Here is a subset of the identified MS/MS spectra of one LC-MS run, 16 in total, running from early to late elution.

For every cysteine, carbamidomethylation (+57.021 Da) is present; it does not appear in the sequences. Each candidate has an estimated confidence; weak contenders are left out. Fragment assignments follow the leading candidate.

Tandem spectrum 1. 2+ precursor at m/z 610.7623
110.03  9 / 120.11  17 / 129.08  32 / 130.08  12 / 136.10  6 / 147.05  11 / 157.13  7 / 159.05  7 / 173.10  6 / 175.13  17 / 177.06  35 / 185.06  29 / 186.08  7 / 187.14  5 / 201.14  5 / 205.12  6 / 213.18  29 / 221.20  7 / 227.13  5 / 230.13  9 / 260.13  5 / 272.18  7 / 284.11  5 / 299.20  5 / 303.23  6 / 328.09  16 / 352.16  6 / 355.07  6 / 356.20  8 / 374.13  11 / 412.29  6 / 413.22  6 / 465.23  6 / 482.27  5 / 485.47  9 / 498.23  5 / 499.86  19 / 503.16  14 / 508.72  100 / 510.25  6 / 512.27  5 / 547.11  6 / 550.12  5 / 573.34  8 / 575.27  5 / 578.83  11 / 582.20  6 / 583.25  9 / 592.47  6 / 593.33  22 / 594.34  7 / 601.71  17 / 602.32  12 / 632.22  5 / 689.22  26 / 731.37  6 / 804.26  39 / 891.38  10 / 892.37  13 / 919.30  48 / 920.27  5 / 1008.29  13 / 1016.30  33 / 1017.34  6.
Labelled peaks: 175.13 is y1, 303.23 is y2, 374.13 is y3, 503.16 is y4, 632.22 is y5, 689.22 is y6, 804.26 is y7, 919.30 is y8, 1016.30 is y9, 508.72 is y9++, 582.20 is y10++, 205.12 is b2, 157.13 is y1-H2O, 356.20 is y3-H2O, 499.86 is y9-H2O++, 573.34 is y10-H2O++, 284.11 is b3-H2O, 177.06 is a2, 601.71 is parent-H2O++, 120.11 is F immonium, 920.27 is y8 isotope, 1017.34 is y9 isotope
Peptide: GFPDDGEEAQR [99%]

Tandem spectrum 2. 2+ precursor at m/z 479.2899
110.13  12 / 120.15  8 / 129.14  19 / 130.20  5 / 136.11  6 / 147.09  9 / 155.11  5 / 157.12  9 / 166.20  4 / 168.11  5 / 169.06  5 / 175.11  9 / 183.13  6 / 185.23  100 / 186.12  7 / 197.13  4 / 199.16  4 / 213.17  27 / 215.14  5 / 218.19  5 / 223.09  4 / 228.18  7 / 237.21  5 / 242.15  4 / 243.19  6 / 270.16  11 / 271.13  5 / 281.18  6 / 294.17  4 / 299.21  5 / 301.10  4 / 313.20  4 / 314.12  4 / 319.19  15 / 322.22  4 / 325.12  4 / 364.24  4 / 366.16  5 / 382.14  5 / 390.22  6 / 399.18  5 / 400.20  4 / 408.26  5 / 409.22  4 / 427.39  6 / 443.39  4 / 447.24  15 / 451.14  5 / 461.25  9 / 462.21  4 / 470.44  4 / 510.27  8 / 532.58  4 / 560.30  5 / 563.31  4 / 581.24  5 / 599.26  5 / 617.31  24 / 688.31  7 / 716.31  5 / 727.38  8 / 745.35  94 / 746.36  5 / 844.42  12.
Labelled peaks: 147.09 is y1, 218.19 is y2, 319.19 is y3, 390.22 is y4, 447.24 is y5, 560.30 is y6, 617.31 is y7, 688.31 is y8, 745.35 is y9, 844.42 is y10, 213.17 is b2, 270.16 is b3, 129.14 is y1-H2O, 599.26 is y7-H2O, 727.38 is y9-H2O, 185.23 is a2, 242.15 is a3, 313.20 is a4, 746.36 is y9 isotope
Peptide: LVGAGLGATAK [99%]

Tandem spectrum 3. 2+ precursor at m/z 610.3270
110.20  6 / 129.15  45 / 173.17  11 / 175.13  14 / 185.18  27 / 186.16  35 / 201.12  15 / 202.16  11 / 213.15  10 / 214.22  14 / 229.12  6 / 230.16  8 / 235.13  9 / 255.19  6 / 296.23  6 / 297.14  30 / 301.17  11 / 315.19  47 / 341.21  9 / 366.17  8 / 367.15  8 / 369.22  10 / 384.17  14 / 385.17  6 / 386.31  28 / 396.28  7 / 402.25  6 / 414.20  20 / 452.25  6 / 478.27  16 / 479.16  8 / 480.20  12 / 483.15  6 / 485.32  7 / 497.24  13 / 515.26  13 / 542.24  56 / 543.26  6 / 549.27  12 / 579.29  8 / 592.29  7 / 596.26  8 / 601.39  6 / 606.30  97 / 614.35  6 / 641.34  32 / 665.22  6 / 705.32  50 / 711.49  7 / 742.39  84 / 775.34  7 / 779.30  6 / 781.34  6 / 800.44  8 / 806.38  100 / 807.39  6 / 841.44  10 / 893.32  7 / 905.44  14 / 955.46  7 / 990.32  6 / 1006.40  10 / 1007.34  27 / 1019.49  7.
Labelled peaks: 175.13 is y1, 478.27 is y4, 549.27 is y5, 606.30 is y6, 705.32 is y7, 806.38 is y8, 905.44 is y9, 1019.49 is y10, 201.12 is b2, 315.19 is b3, 414.20 is b4, 515.26 is b5, 614.35 is b6, 742.39 is b8, 297.14 is b3-H2O, 396.28 is b4-H2O, 497.24 is b5-H2O, 596.26 is b6-H2O, 781.34 is b9-H2O, 173.17 is a2, 386.31 is a4, 601.39 is parent-H2O++, 807.39 is y8 isotope
Peptide: LSNVTVGAGM(ox)VR [99%]

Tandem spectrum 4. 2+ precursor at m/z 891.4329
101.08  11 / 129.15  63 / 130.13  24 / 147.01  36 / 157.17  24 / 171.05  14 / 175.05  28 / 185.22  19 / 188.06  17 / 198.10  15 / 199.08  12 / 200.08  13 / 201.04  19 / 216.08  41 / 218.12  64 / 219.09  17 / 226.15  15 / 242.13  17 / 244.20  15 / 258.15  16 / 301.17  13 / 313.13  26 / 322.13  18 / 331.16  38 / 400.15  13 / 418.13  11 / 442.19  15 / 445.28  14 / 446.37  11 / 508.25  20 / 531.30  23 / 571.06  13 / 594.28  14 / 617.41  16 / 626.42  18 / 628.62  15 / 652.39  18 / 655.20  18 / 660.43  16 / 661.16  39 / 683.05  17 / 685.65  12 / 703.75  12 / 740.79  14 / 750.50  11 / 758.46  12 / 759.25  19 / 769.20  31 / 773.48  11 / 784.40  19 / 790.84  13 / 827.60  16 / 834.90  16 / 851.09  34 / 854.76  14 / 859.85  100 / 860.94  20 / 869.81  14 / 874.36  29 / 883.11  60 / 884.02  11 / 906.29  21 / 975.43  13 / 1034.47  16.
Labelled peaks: 147.01 is y1, 218.12 is y2, 331.16 is y3, 531.30 is y5, 683.05 is y12++, 216.08 is b2, 418.13 is b4, 661.16 is b6, 129.15 is y1-H2O, 200.08 is y2-H2O, 201.04 is y2-NH3, 313.13 is y3-H2O, 198.10 is b2-H2O, 400.15 is b4-H2O, 188.06 is a2
Peptide: NTSDKDM(ox)SDLQSLIAK [99%]

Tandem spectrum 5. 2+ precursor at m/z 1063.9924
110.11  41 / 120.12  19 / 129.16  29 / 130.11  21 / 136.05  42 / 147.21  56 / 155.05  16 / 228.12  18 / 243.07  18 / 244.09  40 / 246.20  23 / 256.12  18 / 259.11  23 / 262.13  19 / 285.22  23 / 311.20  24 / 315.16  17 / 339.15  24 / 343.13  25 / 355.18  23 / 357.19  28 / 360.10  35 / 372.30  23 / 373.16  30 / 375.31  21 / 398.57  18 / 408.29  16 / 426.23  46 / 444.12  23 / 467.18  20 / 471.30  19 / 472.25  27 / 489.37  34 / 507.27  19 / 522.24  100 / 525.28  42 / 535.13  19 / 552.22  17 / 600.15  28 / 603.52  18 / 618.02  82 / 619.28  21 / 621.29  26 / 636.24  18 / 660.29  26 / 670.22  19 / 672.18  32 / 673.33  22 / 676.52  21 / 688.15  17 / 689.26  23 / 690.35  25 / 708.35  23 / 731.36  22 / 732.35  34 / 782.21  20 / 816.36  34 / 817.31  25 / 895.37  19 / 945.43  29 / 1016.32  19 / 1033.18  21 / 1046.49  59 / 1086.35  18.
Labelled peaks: 147.21 is y1, 246.20 is y2, 360.10 is y3, 489.37 is y4, 731.36 is y6, 688.15 is b6, 816.36 is b7, 1086.35 is b10, 129.16 is y1-H2O, 228.12 is y2-H2O, 343.13 is y3-NH3, 471.30 is y4-H2O, 472.25 is y4-NH3, 670.22 is b6-H2O, 660.29 is a6, 110.11 is H immonium, 120.12 is F immonium
Peptide: YGENSHQQAAFYIEENVK [99%]

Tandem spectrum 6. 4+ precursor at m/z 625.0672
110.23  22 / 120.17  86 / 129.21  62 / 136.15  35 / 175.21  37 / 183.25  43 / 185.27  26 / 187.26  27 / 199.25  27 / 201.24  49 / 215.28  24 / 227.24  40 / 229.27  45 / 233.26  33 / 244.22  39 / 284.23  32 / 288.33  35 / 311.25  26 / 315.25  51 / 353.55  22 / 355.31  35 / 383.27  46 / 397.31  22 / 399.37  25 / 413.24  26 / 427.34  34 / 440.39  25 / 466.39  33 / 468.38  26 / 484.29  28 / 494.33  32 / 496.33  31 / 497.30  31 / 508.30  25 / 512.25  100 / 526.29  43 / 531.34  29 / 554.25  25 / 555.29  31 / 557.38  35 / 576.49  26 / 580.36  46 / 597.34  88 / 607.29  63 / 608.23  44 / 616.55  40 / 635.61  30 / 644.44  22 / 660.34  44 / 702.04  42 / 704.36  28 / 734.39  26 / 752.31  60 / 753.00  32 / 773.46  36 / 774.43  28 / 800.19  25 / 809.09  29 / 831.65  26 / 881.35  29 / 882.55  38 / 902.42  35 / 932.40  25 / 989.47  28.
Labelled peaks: 175.21 is y1, 288.33 is y2, 531.34 is y4, 660.34 is y5, 773.46 is y6, 902.42 is y7, 702.04 is y11++, 468.38 is y11+++, 752.31 is y12++, 809.09 is y13++, 882.55 is y14++, 932.40 is y15++, 229.27 is b2, 881.35 is b7, 399.37 is y3-H2O, 201.24 is a2, 734.39 is b6 or b12++, 800.19 is y13-H2O++ or y19+++, 120.17 is F immonium, 136.15 is Y immonium
Peptide: VEDKYVFLTNEEKEIENEIR [99%]

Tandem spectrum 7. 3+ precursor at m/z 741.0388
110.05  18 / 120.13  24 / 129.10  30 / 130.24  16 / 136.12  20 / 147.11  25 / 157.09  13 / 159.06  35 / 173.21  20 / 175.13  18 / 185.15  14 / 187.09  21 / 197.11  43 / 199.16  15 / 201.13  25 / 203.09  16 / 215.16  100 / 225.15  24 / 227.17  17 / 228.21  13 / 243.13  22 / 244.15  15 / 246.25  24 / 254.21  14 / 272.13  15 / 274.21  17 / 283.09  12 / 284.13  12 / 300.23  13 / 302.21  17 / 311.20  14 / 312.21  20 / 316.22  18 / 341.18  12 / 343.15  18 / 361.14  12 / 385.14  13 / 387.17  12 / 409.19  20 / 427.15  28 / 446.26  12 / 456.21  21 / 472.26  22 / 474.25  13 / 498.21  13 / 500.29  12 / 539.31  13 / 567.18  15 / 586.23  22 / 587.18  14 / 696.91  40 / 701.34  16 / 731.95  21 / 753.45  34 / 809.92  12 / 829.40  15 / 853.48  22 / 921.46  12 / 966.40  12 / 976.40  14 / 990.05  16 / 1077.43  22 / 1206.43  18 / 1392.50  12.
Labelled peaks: 147.11 is y1, 246.25 is y2, 472.26 is y4, 586.23 is y5, 701.34 is y6, 976.40 is y8, 1077.43 is y9, 539.31 is y9++, 753.45 is y12++, 853.48 is y14++, 990.05 is y17++, 243.13 is b2, 129.10 is y1-H2O, 225.15 is b2-H2O, 312.21 is b3-H2O, 427.15 is b4-H2O, 498.21 is b5-H2O, 215.16 is a2, 302.21 is a3, 696.91 is y11++ or b12++, 829.40 is y7 or b8, 120.13 is F immonium, 159.06 is W immonium
Peptide: ELSDASLIWETFKDNPEVK [99%]

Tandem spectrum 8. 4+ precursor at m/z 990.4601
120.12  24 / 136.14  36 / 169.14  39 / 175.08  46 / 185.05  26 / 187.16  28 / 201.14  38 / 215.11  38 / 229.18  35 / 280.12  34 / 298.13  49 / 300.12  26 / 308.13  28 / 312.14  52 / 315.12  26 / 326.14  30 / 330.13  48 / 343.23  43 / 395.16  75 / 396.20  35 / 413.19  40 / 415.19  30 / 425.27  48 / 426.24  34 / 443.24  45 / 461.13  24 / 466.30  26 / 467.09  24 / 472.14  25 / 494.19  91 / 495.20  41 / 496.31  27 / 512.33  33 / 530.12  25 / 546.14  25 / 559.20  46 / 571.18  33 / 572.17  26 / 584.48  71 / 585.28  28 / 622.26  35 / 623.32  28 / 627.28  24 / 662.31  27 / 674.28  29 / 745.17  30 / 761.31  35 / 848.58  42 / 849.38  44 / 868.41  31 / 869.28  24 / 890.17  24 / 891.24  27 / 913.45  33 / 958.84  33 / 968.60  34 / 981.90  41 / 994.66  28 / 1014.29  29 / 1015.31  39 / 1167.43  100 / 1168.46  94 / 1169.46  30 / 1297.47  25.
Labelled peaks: 175.08 is y1, 494.19 is y4, 622.26 is y5, 868.41 is y7, 1167.43 is y10, 584.48 is y10++, 229.18 is b2, 330.13 is b3, 443.24 is b4, 571.18 is b5, 1297.47 is b13-H2O, 201.14 is a2, 415.19 is a4, 312.14 is b3-H2O or y5++, 120.12 is F immonium, 136.14 is Y immonium, 495.20 is y4 isotope
Peptide: EVTIQPGCSSGQACENALPVTYSNVEPSDFVQTFAR [90%]

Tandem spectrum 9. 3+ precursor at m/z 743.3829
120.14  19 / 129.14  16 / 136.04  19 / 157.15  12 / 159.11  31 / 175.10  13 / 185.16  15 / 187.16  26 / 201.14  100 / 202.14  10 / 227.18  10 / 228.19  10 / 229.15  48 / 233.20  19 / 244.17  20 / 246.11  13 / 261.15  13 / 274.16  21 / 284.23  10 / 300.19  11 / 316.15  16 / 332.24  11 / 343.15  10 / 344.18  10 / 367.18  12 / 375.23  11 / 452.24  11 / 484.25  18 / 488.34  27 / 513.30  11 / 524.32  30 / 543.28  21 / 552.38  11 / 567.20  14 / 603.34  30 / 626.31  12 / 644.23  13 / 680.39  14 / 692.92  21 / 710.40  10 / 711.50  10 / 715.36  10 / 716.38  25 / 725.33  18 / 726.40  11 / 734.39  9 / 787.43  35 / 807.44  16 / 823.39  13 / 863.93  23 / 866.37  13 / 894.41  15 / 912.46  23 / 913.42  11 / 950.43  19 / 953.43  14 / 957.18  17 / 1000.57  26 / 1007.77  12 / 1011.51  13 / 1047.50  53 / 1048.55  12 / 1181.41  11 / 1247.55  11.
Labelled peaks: 175.10 is y1, 274.16 is y2, 375.23 is y3, 488.34 is y4, 603.34 is y5, 787.43 is y7, 950.43 is y8, 1047.50 is y9, 524.32 is y9++, 1247.55 is y11, 692.92 is y12++, 807.44 is y14++, 863.93 is y15++, 957.18 is y16++, 1000.57 is y17++, 229.15 is b2, 316.15 is b3, 484.25 is b4-H2O, 201.14 is a2, 953.43 is a8, 716.38 is y6 or b6, 136.04 is Y immonium, 159.11 is W immonium, 1048.55 is y9 isotope
Peptide: DLSWITQHAEPYAIDITVR [99%]

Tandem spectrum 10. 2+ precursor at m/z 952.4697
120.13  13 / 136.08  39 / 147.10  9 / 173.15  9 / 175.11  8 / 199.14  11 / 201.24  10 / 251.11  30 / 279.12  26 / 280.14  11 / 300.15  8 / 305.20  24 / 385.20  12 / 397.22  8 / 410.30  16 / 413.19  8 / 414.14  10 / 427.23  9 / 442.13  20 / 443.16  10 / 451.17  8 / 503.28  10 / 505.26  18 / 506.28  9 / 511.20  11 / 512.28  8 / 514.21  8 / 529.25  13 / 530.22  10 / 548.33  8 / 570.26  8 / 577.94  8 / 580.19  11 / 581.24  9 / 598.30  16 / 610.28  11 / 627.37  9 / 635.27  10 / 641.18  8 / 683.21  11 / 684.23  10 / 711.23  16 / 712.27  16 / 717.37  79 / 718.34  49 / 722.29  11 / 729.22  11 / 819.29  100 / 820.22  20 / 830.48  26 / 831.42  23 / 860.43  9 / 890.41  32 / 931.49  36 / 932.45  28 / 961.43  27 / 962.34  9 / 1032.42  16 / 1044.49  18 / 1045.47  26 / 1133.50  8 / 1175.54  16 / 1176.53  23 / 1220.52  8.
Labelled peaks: 147.10 is y1, 305.20 is y3, 505.26 is y5, 717.37 is y7, 830.48 is y8, 931.49 is y9, 1044.49 is y10, 1175.54 is y11, 279.12 is b2, 442.13 is b3, 529.25 is b4, 729.22 is b6, 860.43 is b7, 511.20 is b4-H2O, 711.23 is b6-H2O, 251.11 is a2, 414.14 is a3, 136.08 is Y immonium
Peptide: DYYSSLMLTLPDSITGK [99%]

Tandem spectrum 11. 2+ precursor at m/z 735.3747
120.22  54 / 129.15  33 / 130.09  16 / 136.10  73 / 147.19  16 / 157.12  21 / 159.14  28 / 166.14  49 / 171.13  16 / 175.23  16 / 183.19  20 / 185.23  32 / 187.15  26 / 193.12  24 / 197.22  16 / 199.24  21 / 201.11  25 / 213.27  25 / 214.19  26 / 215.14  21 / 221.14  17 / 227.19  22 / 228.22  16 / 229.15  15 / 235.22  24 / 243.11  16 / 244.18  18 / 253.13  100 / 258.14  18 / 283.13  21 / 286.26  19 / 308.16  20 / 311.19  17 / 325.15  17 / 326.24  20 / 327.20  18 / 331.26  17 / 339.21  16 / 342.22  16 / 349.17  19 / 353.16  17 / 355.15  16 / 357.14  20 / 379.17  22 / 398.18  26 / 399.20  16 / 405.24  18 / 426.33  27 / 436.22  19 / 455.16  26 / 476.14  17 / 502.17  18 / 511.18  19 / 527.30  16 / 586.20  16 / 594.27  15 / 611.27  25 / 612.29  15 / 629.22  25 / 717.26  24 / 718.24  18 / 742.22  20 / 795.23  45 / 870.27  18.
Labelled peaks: 166.14 is y1, 253.13 is y2, 742.22 is y7, 214.19 is b2, 342.22 is b4, 398.18 is y3-H2O, 455.16 is y4-H2O, 197.22 is b2-NH3, 325.15 is b4-NH3, 426.33 is b5-NH3, 611.27 is b6-H2O or y6-H2O, 629.22 is y6 or b6, 120.22 is F immonium, 136.10 is Y immonium, 159.14 is W immonium
Peptide: VNAGTWVLGVGYSF [90%]

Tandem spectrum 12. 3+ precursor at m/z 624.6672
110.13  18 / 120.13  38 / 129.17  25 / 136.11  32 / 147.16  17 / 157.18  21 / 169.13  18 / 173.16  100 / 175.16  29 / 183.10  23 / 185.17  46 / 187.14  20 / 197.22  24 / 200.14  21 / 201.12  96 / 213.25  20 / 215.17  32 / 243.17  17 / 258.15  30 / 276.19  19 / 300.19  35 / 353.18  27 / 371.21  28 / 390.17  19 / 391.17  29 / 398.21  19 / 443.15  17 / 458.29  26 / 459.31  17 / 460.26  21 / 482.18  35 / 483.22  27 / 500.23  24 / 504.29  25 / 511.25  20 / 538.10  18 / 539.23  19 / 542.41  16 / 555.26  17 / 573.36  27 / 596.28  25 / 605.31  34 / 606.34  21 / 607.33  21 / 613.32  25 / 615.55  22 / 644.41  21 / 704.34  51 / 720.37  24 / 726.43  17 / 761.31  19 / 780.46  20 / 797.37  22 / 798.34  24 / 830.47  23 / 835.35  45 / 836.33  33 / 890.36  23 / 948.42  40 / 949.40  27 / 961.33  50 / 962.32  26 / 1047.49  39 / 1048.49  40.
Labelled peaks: 175.16 is y1, 460.26 is y4, 573.36 is y5, 644.41 is y6, 830.47 is y8, 961.33 is y9, 538.10 is y10++, 371.21 is b3, 555.26 is b5, 798.34 is b8, 157.18 is y1-H2O, 353.18 is b3-H2O, 780.46 is b8-H2O, 962.32 is y9 isotope
Peptide: QLEALADGIMDAALVSVR [99%]

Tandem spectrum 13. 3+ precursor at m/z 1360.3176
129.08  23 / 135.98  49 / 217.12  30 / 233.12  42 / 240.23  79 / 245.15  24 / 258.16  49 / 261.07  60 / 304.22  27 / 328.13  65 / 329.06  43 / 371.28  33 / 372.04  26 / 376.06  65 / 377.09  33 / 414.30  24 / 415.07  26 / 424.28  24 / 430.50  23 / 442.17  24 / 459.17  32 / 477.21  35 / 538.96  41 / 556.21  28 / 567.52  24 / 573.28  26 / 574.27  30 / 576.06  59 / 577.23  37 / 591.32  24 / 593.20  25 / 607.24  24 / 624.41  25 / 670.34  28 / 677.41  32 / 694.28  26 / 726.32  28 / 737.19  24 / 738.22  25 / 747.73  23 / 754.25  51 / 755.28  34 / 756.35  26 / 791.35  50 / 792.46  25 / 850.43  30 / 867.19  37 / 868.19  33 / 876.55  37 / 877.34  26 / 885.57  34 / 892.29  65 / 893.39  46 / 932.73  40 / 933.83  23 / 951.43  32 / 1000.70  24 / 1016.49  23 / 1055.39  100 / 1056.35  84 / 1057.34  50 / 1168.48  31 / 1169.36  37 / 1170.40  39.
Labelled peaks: 261.07 is y2, 245.15 is y4++, 576.06 is y5, 677.41 is y6, 791.35 is y7, 892.29 is y8, 1055.39 is y9, 1168.48 is y10, 258.16 is b3, 371.28 is b4, 442.17 is b5, 556.21 is b6, 129.08 is y1-H2O, 424.28 is b5-H2O, 670.34 is b7-NH3, 135.98 is Y immonium, 792.46 is y7 isotope, 893.39 is y8 isotope, 1056.35 is y9 isotope
Peptide: GSIIANMLQEHDNPFTLYPYDTNYLIYTNTSDLNK [90%]

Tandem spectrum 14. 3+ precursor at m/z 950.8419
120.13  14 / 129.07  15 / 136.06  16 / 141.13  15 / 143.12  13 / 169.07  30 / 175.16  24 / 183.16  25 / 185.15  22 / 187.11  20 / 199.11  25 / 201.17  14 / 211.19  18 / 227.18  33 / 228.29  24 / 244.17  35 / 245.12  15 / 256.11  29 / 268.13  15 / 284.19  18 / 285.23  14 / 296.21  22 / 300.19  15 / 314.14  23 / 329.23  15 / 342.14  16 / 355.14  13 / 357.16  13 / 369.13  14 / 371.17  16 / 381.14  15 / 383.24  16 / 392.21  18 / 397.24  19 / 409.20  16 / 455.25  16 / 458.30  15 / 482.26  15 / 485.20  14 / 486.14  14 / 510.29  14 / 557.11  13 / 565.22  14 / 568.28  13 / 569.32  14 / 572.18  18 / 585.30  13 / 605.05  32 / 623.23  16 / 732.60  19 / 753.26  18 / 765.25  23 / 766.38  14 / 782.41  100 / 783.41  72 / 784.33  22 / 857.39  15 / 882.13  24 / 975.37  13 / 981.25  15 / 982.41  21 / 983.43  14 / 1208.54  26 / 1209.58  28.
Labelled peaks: 175.16 is y1, 572.18 is y5, 782.41 is y7, 982.41 is y9, 1208.54 is y11, 732.60 is y14++, 187.11 is b2, 244.17 is b3, 357.16 is b4, 458.30 is b5, 765.25 is b7, 975.37 is b9, 256.11 is y2-H2O, 369.13 is y3-H2O, 169.07 is b2-H2O, 605.05 is b6 or y11++, 120.13 is F immonium, 766.38 is b7 isotope, 983.43 is y9 isotope
Peptide: DAGITFCPLGELLPASPESLPLGQIVR [99%]

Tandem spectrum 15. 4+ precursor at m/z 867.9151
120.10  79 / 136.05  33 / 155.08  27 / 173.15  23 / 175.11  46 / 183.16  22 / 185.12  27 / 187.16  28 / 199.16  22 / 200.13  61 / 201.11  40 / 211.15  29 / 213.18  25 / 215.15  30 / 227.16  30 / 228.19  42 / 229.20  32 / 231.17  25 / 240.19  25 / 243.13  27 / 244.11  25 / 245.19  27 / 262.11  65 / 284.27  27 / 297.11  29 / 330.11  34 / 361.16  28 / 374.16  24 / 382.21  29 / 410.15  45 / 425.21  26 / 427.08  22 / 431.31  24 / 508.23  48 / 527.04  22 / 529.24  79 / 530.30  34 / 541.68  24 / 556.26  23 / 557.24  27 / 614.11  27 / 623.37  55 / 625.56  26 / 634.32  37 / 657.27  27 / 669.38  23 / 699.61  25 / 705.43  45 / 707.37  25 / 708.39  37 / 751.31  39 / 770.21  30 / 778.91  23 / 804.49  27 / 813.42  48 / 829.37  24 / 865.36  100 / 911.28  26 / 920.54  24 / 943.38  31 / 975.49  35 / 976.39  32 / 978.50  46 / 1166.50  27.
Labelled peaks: 175.11 is y1, 262.11 is y2, 361.16 is y3, 508.23 is y4, 623.37 is y5, 751.31 is y6, 865.36 is y7, 978.50 is y8, 427.08 is b4, 705.43 is b12++, 778.91 is b13++, 297.11 is b3-NH3, 556.26 is b5-H2O, 557.24 is b5-NH3, 1166.50 is b10-NH3, 813.42 is b14-H2O++, 920.54 is b16-H2O++, 120.10 is F immonium
Peptide: QQGLFFPHDLPEFSLTEIDEM(ox)LNQDFVSR [90%]

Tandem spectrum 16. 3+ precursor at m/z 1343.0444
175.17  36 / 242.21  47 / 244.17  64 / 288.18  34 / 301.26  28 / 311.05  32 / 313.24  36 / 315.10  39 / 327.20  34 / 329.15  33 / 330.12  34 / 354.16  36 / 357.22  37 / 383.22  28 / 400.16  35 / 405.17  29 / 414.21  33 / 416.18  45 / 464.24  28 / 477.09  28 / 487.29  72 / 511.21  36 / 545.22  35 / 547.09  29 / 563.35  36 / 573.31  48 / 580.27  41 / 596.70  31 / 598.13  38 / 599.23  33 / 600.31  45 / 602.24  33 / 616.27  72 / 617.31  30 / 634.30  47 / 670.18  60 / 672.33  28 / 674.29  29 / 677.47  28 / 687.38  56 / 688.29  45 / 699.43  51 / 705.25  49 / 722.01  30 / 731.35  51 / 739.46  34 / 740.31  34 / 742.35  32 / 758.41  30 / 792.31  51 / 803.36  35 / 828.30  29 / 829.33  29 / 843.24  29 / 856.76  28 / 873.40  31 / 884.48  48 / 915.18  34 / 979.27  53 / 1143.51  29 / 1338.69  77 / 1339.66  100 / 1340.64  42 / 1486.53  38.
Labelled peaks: 175.17 is y1, 288.18 is y2, 416.18 is y3, 487.29 is y4, 600.31 is y5, 699.43 is y6, 884.48 is y8, 1338.69 is y12, 315.10 is b4, 616.27 is b7, 464.24 is b10++, 244.17 is b3 or y4++, 617.31 is b7 isotope
Peptide: VSGALSTPLTPVSLNYPQQAFDAALFPVEENAVIAQLR [90%]

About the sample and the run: The sample originates from Salmonella phage SPN3US. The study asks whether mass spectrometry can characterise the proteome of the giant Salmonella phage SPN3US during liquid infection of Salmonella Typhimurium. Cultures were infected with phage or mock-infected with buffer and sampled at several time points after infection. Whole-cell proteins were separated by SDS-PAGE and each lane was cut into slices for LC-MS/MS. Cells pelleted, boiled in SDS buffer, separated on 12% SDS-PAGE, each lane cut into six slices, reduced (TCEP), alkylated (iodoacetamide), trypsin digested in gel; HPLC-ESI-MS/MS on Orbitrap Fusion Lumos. Enzyme: trypsin. Measurements were performed with Orbitrap Fusion Lumos as the instrument. Expect fragment mass errors of up to 0.5 m/z.